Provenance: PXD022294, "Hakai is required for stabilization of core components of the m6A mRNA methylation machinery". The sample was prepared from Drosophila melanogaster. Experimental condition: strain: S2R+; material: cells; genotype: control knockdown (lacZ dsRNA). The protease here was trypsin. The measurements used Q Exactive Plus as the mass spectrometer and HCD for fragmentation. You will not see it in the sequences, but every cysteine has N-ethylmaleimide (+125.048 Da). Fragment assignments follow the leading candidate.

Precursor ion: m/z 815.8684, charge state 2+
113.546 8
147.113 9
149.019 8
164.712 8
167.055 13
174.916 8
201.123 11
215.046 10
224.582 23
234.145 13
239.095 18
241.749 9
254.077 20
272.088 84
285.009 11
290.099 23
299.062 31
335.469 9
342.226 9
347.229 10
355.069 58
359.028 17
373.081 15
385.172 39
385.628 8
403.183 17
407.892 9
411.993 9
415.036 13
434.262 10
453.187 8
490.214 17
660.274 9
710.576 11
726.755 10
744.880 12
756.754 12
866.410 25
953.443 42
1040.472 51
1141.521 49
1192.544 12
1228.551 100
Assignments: y1 (147.113), internal-SL (201.123), y2 (234.145), b3-H2O (272.088), b3 (290.099), y3 (347.229), b4-H2O (385.172), b4 (403.183), y4 (434.262), b5 (490.214), y8 (866.410), y9 (953.443), y10 (1040.472), y11 (1141.521), y12 (1228.551)
Peptide: DSSLSTSSSSEESLSK [0.99]
Precursor mass error: +0.3 ppm; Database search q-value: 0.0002; Taxon: Drosophila melanogaster; Neutral mass: 1629.722 Da